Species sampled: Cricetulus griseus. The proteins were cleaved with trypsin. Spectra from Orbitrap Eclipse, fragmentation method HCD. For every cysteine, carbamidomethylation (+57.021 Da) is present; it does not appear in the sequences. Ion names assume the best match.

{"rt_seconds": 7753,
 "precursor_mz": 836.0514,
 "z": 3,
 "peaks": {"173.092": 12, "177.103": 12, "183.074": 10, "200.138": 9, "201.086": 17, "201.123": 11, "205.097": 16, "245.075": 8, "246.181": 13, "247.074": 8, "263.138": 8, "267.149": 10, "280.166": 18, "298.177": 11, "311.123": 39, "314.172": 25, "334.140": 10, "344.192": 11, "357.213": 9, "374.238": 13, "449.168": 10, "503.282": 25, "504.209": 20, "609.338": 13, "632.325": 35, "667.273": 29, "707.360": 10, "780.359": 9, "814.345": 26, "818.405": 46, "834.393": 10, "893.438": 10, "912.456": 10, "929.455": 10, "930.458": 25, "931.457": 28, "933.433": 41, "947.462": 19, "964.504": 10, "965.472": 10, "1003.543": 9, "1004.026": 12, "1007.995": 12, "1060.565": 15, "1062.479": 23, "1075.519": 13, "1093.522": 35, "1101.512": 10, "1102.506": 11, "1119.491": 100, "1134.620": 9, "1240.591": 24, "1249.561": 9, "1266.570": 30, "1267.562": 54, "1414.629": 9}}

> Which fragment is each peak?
[(246.18, "y2+"), (374.24, "y3+"), (503.28, "y4+"), (632.33, "y5+"), (818.41, "y6+"), (933.43, "y7+"), (1062.48, "y8+"), (1119.49, "y9+"), (1266.57, "y10+"), (201.09, "b2+"), (314.17, "b3+"), (930.46, "b8+"), (1093.52, "b9+"), (1240.59, "b10+"), (357.21, "y3-NH3+"), (183.07, "b2-H2O+"), (912.46, "b8-H2O+"), (1075.52, "b9-H2O+"), (173.09, "a2+"), (177.10, "internal-FG-CO"), (205.10, "internal-FG"), (245.08, "internal-ED"), (247.07, "internal-DM"), (334.14, "internal-FGE"), (449.17, "internal-FGED"), (504.21, "internal-KDME"), (931.46, "b8+ M+1")]

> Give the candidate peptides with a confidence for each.
EALIKDMEYFFGEDWEEQVK
How sure: confident